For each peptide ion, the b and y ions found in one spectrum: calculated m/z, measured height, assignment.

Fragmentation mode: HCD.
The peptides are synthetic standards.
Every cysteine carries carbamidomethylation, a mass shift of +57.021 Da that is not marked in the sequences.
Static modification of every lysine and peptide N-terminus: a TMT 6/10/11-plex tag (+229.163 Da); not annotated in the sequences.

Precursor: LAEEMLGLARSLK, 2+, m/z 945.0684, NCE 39
343.254; 100.0% "b1"
376.276; 64.0% "y1"
414.291; 51.0% "b2"
489.360; 14.0% "y2"
543.334; 56.0% "b3"
543.863; 4.0% "y8²⁺"
576.392; 35.0% "y3"
609.384; 25.0% "y9²⁺"
657.376; 8.0% "b10²⁺"
672.377; 55.0% "b4"
673.905; 19.0% "y10²⁺"
700.892; 9.0% "b11²⁺"
757.434; 11.0% "b12²⁺"
773.945; 5.0% "y12²⁺"
803.417; 41.0% "b5"
916.501; 19.0% "b6"
973.636; 21.0% "y7"
1086.720; 17.0% "y8"
1157.644; 7.0% "b9"
1217.760; 20.0% "y9"
1313.745; 5.0% "b10"
1346.803; 9.0% "y10"
1475.845; 7.0% "y11"
1546.882; 23.0% "y12"

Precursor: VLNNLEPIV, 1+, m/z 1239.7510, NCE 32
231.170; 2.0% "y2"
328.223; 6.0% "y3"
329.239; 26.0% "b1"
442.323; 20.0% "b2"
556.366; 20.0% "b3"
670.409; 47.0% "b4"
783.493; 44.0% "b5"
912.535; 100.0% "b6"
1009.588; 7.0% "b7"
1122.672; 8.0% "b8"

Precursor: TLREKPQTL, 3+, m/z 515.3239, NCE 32
132.102; 40.0% "y1"
233.150; 73.3% "y2"
300.705; 53.3% "b3²⁺"
331.218; 26.7% "b1"
361.208; 6.7% "y3"
365.226; 46.7% "b4²⁺"
458.261; 93.3% "y4"
543.855; 100.0% "b5²⁺"
550.835; 13.3% "y7²⁺"
592.382; 20.0% "b6²⁺"
607.377; 33.3% "y8²⁺"
656.411; 20.0% "b7²⁺"
706.935; 6.7% "b8²⁺"
815.519; 13.3% "y5"
944.561; 6.7% "y6"

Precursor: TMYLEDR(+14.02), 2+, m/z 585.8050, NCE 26
189.135; 100.0% "y1"
304.162; 86.0% "y2"
331.218; 12.0% "b1"
462.258; 14.0% "b2"
546.288; 4.0% "y4"
625.322; 16.0% "b3"
709.352; 9.0% "y5"
738.406; 14.0% "b4"
840.392; 11.0% "y6"
867.448; 51.0% "b5"
982.475; 55.0% "b6"

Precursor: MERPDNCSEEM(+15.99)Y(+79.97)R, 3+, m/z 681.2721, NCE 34
175.119; 11.0% "y1"
323.681; 11.0% "b3²⁺"
361.211; 3.0% "b1"
418.149; 4.0% "y2"
429.721; 100.0% "b5²⁺"
486.742; 9.0% "b6²⁺"
490.253; 4.0% "b2"
565.184; 4.0% "y3"
566.758; 7.0% "b7²⁺"
610.273; 5.0% "b8²⁺"
674.795; 19.0% "b9²⁺"
694.227; 4.0% "y4"
739.316; 18.0% "b10²⁺"
812.834; 6.0% "b11²⁺"
823.269; 1.0% "y5"
910.301; 4.0% "y6"
934.349; 3.0% "b12²⁺"
1184.375; 5.0% "y8"

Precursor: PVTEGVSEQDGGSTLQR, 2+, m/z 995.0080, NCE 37
175.119; 22.0% "y1"
303.178; 3.0% "y2"
327.223; 2.0% "b1"
416.262; 4.0% "y3"
426.291; 35.0% "b2"
517.309; 3.0% "y4"
527.339; 18.0% "b3"
604.341; 2.0% "y5"
656.382; 22.0% "b4"
661.363; 2.0% "y6"
713.403; 18.0% "b5"
718.384; 100.0% "y7"
812.472; 24.0% "b6"
833.411; 3.0% "y8"
899.504; 9.0% "b7"
961.470; 8.0% "y9"
1028.546; 8.0% "b8"
1090.512; 5.0% "y10"
1156.605; 4.0% "b9"
1177.544; 9.0% "y11"
1271.632; 17.0% "b10"
1276.613; 2.0% "y12"
1333.634; 13.0% "y13"
1462.677; 6.0% "y14"
1563.724; 6.0% "y15"